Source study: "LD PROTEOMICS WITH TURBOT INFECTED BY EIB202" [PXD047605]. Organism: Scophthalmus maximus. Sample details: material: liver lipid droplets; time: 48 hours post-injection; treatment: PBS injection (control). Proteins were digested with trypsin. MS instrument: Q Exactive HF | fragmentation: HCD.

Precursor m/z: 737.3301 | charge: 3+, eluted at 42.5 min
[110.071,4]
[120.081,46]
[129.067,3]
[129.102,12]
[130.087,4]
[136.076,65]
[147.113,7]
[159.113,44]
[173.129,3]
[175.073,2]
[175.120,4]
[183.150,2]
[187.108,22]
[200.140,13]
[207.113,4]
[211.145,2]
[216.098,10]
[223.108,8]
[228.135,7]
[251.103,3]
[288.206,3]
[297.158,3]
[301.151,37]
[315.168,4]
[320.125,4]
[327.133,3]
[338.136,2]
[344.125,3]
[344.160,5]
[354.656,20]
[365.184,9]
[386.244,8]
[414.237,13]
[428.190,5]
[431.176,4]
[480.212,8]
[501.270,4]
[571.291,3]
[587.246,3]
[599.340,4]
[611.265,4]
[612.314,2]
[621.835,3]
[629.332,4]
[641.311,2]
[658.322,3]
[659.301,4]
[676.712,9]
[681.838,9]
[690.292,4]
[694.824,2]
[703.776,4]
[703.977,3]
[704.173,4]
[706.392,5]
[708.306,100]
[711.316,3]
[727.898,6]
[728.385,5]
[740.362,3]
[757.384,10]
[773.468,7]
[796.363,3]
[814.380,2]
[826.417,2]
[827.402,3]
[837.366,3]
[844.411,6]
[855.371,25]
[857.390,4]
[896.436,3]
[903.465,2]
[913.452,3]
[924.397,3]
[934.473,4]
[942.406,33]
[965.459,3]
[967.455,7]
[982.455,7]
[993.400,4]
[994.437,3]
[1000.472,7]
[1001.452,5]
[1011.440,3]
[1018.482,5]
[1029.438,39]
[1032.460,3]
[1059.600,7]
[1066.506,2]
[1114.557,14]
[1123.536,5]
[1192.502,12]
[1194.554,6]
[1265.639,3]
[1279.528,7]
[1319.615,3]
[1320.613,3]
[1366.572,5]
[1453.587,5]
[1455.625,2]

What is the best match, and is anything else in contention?
1) SVNISQQSSSYSSFPMDSMK, secure

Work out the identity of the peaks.
147.11 y1, 365.18 y3, 480.21 y4, 708.31 y6, 354.66 y6²⁺, 855.37 y7, 428.19 y7²⁺, 942.41 y8, 1029.44 y9, 1192.50 y10, 1279.53 y11, 1366.57 y12, 1453.59 y13, 187.11 b2, 301.15 b3, 414.24 b4, 501.27 b5, 629.33 b6, 757.38 b7, 844.41 b8, 1018.48 b10, 129.10 y1-H2O, 130.09 y1-NH3, 690.29 y6-H2O, 837.37 y7-H2O, 924.40 y8-H2O, 740.36 b7-NH3, 1000.47 b10-H2O, 1001.45 b10-NH3, 159.11 a2, 175.07 internal SS, 200.14 internal NI-CO, 216.10 internal SQ, 223.11 internal SY-CO, 228.14 internal NI, 251.10 internal SY, 297.16 internal NIS-H2O, 315.17 internal NIS, 320.13 internal SSY-H2O, 338.14 internal SSY, 344.13 internal PMD, 120.08 immonium F, 136.08 immonium Y

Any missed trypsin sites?
Zero missed sites.

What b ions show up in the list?
b2, b3, b4, b5, b6, b7, b8 and b10.